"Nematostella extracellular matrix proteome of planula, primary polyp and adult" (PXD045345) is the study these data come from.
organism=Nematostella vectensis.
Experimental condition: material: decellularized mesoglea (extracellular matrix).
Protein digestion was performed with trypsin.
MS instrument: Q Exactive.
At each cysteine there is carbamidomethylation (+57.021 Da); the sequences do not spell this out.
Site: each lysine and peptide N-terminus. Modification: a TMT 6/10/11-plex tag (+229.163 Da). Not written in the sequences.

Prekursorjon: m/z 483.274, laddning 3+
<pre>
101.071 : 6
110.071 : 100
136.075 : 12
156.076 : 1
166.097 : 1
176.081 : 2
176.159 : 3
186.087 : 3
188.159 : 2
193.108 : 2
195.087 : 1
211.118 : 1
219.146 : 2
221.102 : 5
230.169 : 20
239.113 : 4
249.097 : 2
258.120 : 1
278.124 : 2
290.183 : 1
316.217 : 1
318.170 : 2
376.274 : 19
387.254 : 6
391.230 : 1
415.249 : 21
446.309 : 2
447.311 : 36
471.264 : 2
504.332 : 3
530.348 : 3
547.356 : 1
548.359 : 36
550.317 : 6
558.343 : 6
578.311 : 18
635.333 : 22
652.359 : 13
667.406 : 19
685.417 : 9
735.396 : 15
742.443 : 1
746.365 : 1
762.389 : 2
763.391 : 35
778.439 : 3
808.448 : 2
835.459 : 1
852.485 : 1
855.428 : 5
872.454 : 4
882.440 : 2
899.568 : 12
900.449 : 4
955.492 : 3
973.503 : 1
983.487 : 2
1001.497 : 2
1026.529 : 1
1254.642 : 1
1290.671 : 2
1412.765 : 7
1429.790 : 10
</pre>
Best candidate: NAYGQHTAK
Probability: 99%
Formula: C58[13C]8H104N16[15N]2O18; Calculated monoisotopic mass: 1446.7985 Da; Share of listed intensity explained: 81%; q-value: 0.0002; Protein's organism: Nematostella vectensis; Observed mass: 1446.800 Da; Stretches of unproven order: N1-A2
Peaks accounted for:
y(1) 376.274
y(2) 447.311
y(3) 548.359
y(4) 685.417
b(2) 415.249
b(3) 578.311
b(4) 635.333
b(5) 763.391
b(6) 900.449
b(7) 1001.497
y(3)-H2O 530.348
y(4)-H2O 667.406
y(6)-H2O 852.485
b(5)-NH3 746.365
b(6)-H2O 882.440
b(7)-H2O 983.487
a(1) 316.217
a(2) 387.254
a(3) 550.317
a(5) 735.396
a(6) 872.454
a(7) 973.503
int(GQ) 186.087
int(HT-CO) 211.118
int(HT-H2O) 221.102
int(HT) 239.113
imm(Q) 101.071
imm(H) 110.071
imm(Y) 136.075
cleaved tag 230.169